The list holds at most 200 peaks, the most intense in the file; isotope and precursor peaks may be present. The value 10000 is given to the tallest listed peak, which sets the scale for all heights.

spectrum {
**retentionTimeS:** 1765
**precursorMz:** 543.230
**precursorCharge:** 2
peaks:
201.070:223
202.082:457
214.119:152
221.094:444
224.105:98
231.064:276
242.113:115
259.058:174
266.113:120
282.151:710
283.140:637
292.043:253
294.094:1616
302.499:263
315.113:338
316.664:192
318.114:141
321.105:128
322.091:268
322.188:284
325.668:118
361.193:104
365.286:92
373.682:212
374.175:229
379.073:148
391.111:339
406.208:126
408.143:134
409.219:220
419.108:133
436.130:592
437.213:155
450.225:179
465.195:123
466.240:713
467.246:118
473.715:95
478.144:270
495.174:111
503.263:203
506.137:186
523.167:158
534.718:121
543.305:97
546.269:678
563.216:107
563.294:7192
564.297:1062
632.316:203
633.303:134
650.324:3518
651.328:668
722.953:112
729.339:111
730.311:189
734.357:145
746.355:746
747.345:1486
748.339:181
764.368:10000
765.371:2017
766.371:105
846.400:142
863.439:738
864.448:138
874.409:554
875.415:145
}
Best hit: C(+119.00)VNSPGSFR [90%]
Modifications: cysteinylation on C1
Molecular formula: C43H68N14O15S2
Matched intensity: 84%
Species: Homo sapiens
Observed mass: 1084.445 Da
Residues whose order the peaks leave open: F8-R9
Ions assigned:
y7 764.368
y5 563.294
y6 650.324
y7 13C 765.371
a2 294.094
y7-NH3 747.345
y5 13C 564.297
y7-H2O 746.355
y8 863.439
y4 466.240
y5^2+ 282.151
y5-NH3 546.269
y6 13C 651.328
b3 436.130
internal NS 202.082
y2 322.188
b2 322.091
y7-NH3^2+ 374.175
y3 409.219
y7-H2O^2+ 373.682
y6-H2O 632.316
y6-H2O^2+ 316.664
b4-NH3 506.137
b4 523.167
internal VN 214.119
y8-NH3 846.400
y8 13C 864.448
y6-NH3 633.303
a3 408.143
b3-NH3 419.108
precursor-NH3^2+ 534.718
y6^2+ 325.668
y4 13C 467.246
internal SPG 242.113
y7 13C2 766.371
internal SPG-H2O 224.105

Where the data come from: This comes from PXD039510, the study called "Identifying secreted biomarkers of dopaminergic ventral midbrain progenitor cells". Source species: Homo sapiens. Recorded for this sample: method: label-free LC-MS/MS, Q Exactive HF-X. The proteins were cleaved with trypsin. Dissociation method: HCD.